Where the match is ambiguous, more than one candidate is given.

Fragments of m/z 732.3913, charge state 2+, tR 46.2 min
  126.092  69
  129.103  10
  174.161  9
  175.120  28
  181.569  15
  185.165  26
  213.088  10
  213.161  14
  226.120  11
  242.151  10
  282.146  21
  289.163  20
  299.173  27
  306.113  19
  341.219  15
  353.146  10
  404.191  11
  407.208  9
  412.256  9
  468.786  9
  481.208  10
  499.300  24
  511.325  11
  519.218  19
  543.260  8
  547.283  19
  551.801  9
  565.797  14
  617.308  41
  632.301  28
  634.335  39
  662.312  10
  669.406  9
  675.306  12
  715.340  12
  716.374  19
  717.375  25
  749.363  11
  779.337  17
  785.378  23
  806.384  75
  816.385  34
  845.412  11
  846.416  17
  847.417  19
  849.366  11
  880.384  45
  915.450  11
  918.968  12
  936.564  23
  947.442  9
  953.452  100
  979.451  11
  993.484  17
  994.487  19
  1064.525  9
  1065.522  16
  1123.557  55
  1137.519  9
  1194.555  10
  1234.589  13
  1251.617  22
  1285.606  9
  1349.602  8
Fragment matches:
- y1+, 175.120
- y3+, 407.208
- y5+, 634.335
- y6+, 749.363
- y7+, 806.384
- y8+, 953.452
- y9+, 1123.557
- y10+, 1251.617
- b2+, 213.161
- b3+, 341.219
- b4+, 511.325
- y5-NH3+, 617.308
- y10-NH3+, 1234.589
- a2+, 185.165
- internal LQK[Acetyl], 412.256
- immonium K(ac)-NH3, 126.092
Putative peptide: VLQK[Acetyl]FGDGK[Acetyl]MTR (90%)
Modified residues: acetylation on K4 and acetylation on K9
Bond coverage: 8 of 11
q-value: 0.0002
Protein: Chromo domain-containing protein 1 (CHD1, P32657)
Taxon: Saccharomyces cerevisiae

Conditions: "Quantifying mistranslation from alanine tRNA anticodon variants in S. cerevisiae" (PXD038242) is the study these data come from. The sample originates from Saccharomyces cerevisiae. Proteins were proteolysed with trypsin. Spectra from Orbitrap Eclipse, fragmentation method HCD.